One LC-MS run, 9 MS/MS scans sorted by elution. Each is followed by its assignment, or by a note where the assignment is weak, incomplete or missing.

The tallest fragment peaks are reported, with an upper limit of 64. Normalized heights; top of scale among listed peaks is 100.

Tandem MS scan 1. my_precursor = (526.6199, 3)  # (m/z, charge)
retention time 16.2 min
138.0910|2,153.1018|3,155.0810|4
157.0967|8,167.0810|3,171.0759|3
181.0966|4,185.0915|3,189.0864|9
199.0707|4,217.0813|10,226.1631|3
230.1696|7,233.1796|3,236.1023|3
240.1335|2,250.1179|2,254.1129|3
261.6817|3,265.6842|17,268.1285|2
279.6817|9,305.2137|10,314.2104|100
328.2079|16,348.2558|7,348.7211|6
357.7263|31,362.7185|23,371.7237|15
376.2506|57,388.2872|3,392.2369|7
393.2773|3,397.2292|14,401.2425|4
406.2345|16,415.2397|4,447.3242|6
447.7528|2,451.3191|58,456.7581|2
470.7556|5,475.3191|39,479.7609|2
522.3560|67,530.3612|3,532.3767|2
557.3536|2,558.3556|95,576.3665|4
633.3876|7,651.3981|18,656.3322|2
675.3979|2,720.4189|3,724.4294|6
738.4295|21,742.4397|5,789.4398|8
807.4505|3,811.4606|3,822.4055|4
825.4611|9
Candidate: (tmtpro)-AVT(ph)PSSEAK(tmtpro)
Probability: 99%
Other candidates: none in contention
Modified residues: a TMTpro tag on the N-terminus, phosphorylation on T3 and a TMTpro tag on K9; Precursor mass error: +1.3 ppm
Assignments: b3-H3PO4 558.36, y2 522.36, y1 451.32, b1 376.25, b2 475.32, y4 738.43, y3 651.40, intact tag 305.21, internal SE 217.08, internal SE-CO 189.09, y5 825.46, internal PS-CO 157.10, a1 348.26, y3-H2O 633.39, a2 447.32, b5-H3PO4 742.44, b5-H2O 822.41, internal SE-H2O 199.07, y1++ 226.16, internal PS 185.09, internal PS-H2O 167.08, y4-H2O 720.42, y2++ 261.68, y5-H2O 807.45, b3 656.33

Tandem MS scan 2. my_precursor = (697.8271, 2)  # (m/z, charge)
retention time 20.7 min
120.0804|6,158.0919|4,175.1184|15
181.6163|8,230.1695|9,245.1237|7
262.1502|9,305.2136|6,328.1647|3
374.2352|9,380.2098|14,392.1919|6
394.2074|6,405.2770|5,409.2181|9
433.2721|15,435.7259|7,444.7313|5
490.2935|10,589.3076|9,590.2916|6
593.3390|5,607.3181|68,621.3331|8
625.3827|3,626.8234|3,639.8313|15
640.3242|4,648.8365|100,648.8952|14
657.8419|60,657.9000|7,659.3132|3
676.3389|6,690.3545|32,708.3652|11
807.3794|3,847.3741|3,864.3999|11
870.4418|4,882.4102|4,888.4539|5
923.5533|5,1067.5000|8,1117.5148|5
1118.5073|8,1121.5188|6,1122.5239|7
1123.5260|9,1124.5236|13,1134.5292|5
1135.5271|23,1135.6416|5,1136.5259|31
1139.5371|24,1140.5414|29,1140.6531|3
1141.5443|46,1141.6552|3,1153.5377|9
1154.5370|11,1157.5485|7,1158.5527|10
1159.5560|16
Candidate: (tmtpro)-QGMS(ph)PTFSR
Probability: 99%
Other candidates: none in contention
Modified residues: a TMTpro tag on the N-terminus and phosphorylation on S4; Precursor mass error: +0.8 ppm
Assignments: precursor-H3PO4++ 648.84, y5 607.32, b4-H3PO4 690.35, b1 433.27, y1 175.12, y8-H3PO4 864.40, b2 490.29, y2 262.15, y3 409.22, y5-H2O 589.31, b3 621.33, y2-NH3 245.12, intact tag 305.21, y5-NH3 590.29, y6-H3PO4 676.34, y3-NH3 392.19, imm F 120.08, a1 405.28, b6-H3PO4 888.45, a3 593.34, y1-NH3 158.09, y7-H3PO4 807.38

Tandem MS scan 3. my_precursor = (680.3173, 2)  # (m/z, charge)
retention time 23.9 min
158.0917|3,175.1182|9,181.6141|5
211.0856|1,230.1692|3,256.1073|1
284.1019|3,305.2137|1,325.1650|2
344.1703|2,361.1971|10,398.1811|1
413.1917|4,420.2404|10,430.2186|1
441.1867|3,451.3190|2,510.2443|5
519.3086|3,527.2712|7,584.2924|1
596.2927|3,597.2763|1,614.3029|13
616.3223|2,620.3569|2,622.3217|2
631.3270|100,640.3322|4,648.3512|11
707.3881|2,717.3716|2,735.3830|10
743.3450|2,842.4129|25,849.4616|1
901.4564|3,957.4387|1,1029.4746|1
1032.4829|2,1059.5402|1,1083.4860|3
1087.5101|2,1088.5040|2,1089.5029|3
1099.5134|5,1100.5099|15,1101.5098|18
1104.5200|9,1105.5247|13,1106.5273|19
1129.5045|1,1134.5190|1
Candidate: (tmtpro)-DVESPS(ph)WR
Probability: 99%
Other candidates: none in contention
Modified residues: a TMTpro tag on the N-terminus and phosphorylation on S6; Precursor mass error: +0.6 ppm
Assignments: precursor-H3PO4++ 631.33, y7-H3PO4 842.41, y5-H3PO4 614.30, b3 648.35, b4 735.38, y2 361.20, b1 420.24, y1 175.12, y4-H3PO4 527.27, b2 519.31, y1-NH3 158.09, b6-H3PO4 901.46, a4 707.39, b4-H2O 717.37, y2-NH3 344.17, y6-H3PO4 743.35, a3 620.36, intact tag 305.21, y3-H3PO4 430.22

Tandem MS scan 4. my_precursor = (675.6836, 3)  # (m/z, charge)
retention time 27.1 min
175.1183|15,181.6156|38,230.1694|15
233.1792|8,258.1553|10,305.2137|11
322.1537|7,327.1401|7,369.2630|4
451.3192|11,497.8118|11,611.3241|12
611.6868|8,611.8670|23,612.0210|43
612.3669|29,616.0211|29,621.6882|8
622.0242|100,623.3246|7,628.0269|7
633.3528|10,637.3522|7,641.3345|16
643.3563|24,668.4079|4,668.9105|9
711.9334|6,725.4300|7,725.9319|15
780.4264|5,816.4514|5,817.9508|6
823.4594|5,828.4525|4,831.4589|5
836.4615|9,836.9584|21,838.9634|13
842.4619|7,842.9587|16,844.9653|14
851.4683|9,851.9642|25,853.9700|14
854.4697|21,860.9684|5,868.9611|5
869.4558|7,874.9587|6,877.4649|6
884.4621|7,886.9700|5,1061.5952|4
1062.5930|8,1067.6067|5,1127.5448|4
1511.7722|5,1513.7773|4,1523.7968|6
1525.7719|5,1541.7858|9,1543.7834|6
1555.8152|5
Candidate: (tmtpro)-K(tmtpro)QELDLNSS(ph)M(ox)R
Probability: 55%
Other candidates: (tmtpro)-K(tmtpro)QELDLNS(ph)SM(ox)R - 35%
Assignments, taking the likeliest candidate: b5++ isotope 612.37, b5++ 611.87, y1 175.12, b3++ 497.81, intact tag 305.21, y2-CH4SO 258.16, b7++ 725.43, y2 322.15, b1++ 369.26, b6++ 668.41

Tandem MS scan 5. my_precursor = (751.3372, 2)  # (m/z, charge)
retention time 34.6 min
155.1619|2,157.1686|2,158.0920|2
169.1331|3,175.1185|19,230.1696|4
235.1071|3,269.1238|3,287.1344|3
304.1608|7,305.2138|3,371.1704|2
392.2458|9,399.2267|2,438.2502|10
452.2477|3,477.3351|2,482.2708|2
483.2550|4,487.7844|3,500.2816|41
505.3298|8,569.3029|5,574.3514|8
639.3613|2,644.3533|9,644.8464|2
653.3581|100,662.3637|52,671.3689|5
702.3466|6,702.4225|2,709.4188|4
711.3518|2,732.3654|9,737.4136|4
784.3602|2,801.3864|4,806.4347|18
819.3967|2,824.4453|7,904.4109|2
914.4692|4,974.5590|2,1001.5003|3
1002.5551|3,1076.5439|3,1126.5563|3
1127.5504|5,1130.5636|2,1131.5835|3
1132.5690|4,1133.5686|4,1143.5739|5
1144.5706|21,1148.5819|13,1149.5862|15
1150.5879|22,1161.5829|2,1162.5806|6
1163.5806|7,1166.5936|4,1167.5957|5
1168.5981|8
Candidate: (tmtpro)-SLS(ph)YS(ph)PVER
Probability: 98%
Other candidates: none in contention
Modified residues: a TMTpro tag on the N-terminus, phosphorylation on S3 and phosphorylation on S5; Precursor mass error: +0.7 ppm
Assignments: y4 500.28, y1 175.12, y6-H3PO4 732.37, b1 392.25, b3-H3PO4 574.35, b2 505.33, y2 304.16, precursor-H3PO4++ 702.35, y5-H3PO4 569.30, y4-NH3 483.26, b4-H3PO4 737.41, intact tag 305.21, y2-NH3 287.13, y4-H2O 482.27, a2 477.34, y1-NH3 158.09, b5-H3PO4 904.41

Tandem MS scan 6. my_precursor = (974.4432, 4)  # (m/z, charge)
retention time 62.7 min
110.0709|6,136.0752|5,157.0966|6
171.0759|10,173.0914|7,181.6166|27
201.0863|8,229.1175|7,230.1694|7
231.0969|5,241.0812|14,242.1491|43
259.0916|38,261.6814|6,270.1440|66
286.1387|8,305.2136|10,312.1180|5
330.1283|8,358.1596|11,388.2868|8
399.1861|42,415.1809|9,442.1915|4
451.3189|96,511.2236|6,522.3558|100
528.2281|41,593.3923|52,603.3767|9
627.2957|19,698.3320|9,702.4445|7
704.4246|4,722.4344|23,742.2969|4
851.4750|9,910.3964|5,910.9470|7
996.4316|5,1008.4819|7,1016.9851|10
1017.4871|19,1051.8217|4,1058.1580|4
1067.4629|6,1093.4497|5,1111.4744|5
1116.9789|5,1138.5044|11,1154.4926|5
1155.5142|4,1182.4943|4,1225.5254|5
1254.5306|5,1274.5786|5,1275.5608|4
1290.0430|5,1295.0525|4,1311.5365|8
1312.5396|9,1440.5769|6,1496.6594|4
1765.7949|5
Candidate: (ac)-AGVEEVAASGSHLNGDLDPDDREEGAAS(ph)TAEEAAK(tmtpro)
Probability: 55%
Other candidates: (ac)-AGVEEVAASGSHLNGDLDPDDREEGAAST(ph)AEEAAK(tmtpro) - 30%; other - 15%
Assignments, taking the likeliest candidate: y2 522.36, y1 451.32, b3 270.14, y3 593.39, a3 242.15, b4 399.19, b5 528.23, internal EE 259.09, y4 722.43, b6 627.30, y17-H3PO4++ isotope 1017.49, internal EE-H2O 241.08, internal VEE 358.16, y17-H3PO4++ 1016.99, intact tag 305.21, b2 171.08, y5 851.48, b7 698.33, internal GVEE 415.18, internal GVE 286.14, internal AE 201.09, internal AEE 330.13, internal VE 229.12, internal TA 173.09, y15-H3PO4++ 910.95, y2++ 261.68, imm H 110.07, internal GV 157.10, internal EE-CO 231.10, internal AEE-H2O 312.12, internal PDDREE 742.30, y4-H2O 704.42

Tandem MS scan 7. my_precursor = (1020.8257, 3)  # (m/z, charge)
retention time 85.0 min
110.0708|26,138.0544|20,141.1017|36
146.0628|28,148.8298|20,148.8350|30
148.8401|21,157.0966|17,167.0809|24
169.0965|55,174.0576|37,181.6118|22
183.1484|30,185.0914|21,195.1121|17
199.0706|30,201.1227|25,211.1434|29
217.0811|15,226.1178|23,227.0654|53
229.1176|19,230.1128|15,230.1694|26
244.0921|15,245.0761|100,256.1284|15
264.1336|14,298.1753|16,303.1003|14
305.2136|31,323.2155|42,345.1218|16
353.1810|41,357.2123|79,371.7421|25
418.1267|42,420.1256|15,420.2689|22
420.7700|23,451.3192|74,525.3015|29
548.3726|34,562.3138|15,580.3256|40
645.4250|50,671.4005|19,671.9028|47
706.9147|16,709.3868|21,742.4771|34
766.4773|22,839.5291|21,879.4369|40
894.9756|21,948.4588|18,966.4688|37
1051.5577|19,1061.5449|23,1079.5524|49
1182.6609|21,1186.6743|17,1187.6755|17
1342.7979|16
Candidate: (tmtpro)-STSPSDSLPC(cam)SLAGSPAPS(ph)PAPSPAPAGL
Probability: 75%
Other candidates: (tmtpro)-STSPSDSLPC(cam)SLAGSPAPSPAPS(ph)PAPAGL - 10%; other - 15%
Assignments, taking the likeliest candidate: y4 357.21, b8 1079.55, b6 879.44, b3 580.33, b7 966.47, intact tag 305.21, y6 525.30, b8-H2O 1061.54, y8 709.39, a8 1051.56, b7-H2O 948.46, b3-H2O 562.31

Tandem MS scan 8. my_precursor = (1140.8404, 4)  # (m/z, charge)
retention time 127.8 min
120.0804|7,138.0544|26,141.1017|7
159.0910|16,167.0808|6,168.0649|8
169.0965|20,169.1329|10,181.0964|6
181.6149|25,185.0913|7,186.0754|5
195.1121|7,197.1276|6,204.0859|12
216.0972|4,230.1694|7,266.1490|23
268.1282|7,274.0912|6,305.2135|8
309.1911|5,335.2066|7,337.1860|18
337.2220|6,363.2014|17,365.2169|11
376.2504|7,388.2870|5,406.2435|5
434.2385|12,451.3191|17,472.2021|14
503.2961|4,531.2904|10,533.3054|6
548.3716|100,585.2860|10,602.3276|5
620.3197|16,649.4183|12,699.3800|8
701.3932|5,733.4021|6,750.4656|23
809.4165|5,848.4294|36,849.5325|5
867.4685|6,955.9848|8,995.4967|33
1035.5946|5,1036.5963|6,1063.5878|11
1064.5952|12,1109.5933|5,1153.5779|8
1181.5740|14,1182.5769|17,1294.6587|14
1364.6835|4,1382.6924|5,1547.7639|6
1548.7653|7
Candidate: (tmtpro)-AEDLDFWLSTT(ph)PPPAPAPAPAPVPSTGELSVNTVTTPK(tmtpro)
Probability: 35%
Other candidates: (tmtpro)-AEDLDFWLSTTPPPAPAPAPAPVPSTGELS(ph)VNTVTTPK(tmtpro) - 15%; (tmtpro)-AEDLDFWLSTTPPPAPAPAPAPVPS(ph)TGELSVNTVTTPK(tmtpro) - 10%; (tmtpro)-AEDLDFWLSTTPPPAPAPAPAPVPSTGELSVNT(ph)VTTPK(tmtpro) - 10%; other - 30%
Assignments, taking the likeliest candidate: y2 548.37, b5 848.43, b6 995.50, internal PPA 266.15, y4 750.47, internal PA 169.10, internal PAPA 337.19, b7 isotope 1182.58, internal PPPA 363.20, y1 451.32, b3 620.32, imm W 159.09, b7 1181.57, internal PSTGE 472.20, b8 1294.66, internal PPAPA 434.24, y3 649.42, internal PAPV 365.22, internal PPPAPA 531.29, internal PV-CO 169.13, internal PSTGEL 585.29, intact tag 305.21, a7 1153.58, imm F 120.08, internal PA-CO 141.10, internal PP 195.11, internal PS 185.09, b1 376.25, b4 733.40, internal PAPAPV 533.31, internal PS-H2O 167.08, internal PV 197.13, y5 849.53, internal NT 216.10

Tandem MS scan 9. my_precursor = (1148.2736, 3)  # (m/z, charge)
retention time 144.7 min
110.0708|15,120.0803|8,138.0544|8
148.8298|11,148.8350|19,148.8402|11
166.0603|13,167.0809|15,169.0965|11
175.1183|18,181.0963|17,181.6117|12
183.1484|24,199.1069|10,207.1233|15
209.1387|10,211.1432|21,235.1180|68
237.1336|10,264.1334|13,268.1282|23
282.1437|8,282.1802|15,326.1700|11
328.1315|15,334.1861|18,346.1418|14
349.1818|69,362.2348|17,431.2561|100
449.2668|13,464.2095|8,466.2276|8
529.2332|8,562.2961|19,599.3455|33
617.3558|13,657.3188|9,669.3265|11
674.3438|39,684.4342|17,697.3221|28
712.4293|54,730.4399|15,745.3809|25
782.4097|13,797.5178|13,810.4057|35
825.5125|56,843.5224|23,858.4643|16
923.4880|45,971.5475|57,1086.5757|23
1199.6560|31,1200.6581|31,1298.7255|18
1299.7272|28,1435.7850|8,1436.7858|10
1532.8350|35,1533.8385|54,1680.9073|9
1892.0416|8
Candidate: (tmtpro)-GS(ph)PALLPSTPTM(ox)PLFPHVLDLLAPLDSSR
Probability: 99%
Other candidates: none in contention
Modified residues: a TMTpro tag on the N-terminus, phosphorylation on S2 and oxidation on M12; Precursor mass error: +1.3 ppm
Assignments: b2-H3PO4 431.26, y3 349.18, internal PH 235.12, y9 971.55, b6-H3PO4 825.51, y14 isotope 1533.84, b5-H3PO4 712.43, b6 923.49, y6 674.34, b5 810.41, y14 1532.84, b4-H3PO4 599.35, y11 isotope 1200.66, y11 1199.66, b4 697.32, y12 isotope 1299.73, y7 745.38, internal LP-CO 183.15, y10 1086.58, internal LP 211.14, internal PHVLD 562.30, internal PHV 334.19, y12 1298.73, y1 175.12, internal TP-H2O 181.10, b1 362.23, y8 858.46, internal PH-CO 207.12, imm H 110.07, internal PAL 282.18, internal PTM(ox)-H2O 328.13, internal PTM(ox) 346.14, a5 782.41, a4 669.33, internal PA 169.10, internal PLD 326.17, internal TP 199.11, internal HV 237.13, y13 isotope 1436.79, internal HV-CO 209.14, y6-NH3 657.32, y13 1435.79, y4 464.21, imm F 120.08, b2 529.23

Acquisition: The biological source of the sample is Homo sapiens. Experimental condition: strain: RPE1; material: cells; tmt mix: wild type and Cdh1 mutant, barasertib and untreated. Proteins were cut into peptides with trypsin. Note that the data were acquired on Orbitrap Eclipse with HCD fragmentation.